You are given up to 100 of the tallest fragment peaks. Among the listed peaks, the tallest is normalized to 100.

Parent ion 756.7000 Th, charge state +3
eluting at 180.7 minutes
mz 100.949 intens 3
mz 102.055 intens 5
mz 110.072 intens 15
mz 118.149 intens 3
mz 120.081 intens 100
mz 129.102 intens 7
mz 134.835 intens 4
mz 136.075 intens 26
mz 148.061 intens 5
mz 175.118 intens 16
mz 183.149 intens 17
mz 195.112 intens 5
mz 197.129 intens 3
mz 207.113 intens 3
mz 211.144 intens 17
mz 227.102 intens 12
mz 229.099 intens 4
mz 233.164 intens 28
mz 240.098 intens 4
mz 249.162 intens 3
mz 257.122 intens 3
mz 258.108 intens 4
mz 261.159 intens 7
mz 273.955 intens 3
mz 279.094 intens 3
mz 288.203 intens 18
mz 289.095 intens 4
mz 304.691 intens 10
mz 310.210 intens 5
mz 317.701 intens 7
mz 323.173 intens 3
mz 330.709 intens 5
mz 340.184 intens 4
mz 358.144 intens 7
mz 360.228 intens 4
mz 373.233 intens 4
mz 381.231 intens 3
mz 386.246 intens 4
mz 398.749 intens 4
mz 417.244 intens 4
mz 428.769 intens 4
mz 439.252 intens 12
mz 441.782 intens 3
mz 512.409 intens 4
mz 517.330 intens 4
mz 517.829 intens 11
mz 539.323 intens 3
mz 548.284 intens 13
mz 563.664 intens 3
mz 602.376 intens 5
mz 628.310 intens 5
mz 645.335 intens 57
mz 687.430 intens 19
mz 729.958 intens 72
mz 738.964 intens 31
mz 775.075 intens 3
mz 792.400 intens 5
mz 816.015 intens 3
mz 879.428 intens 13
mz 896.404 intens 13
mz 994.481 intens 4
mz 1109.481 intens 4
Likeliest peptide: FLEQVHQLYDDSFPMEIR isolated at M+1
Match confidence: fairly high
Mods: none | Chemical formula: C103H151N25O31S | Calculated mass: 2266.0729 Da | Bonds covered: 10 of 17 | Source protein: Signal transducer and activator of transcription 1-alpha/beta (STAT1, P42224) | Position in protein: 14-31 | Order taken from the database: F1-L2, E3-Y9
Annotation: 120.081 imm F, 645.335 y5, 233.164 a2, 136.075 imm Y, 288.203 y2, 175.118 y1, 110.072 imm H, 548.284 y4, 879.428 y7, 261.159 b2, 358.144 PME internal, 102.055 imm E, 792.400 y6, 628.310 y5-NH3, 994.481 y8, 1109.481 y9, 258.108 EQ internal, 240.098 EQ-H2O internal, 229.099 PM internal, 417.244 y3, 323.173 y5^2

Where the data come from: The material is from Homo sapiens. Sample conditions: strain: HUVEC (primary human umbilical vein endothelial cells); material: endothelial cells; treatment: interleukin 1-beta; extract: cytoplasmic fraction; method: Q Exactive, data-dependent acquisition, label-free. Proteins were cut into peptides with trypsin. These are HCD spectra.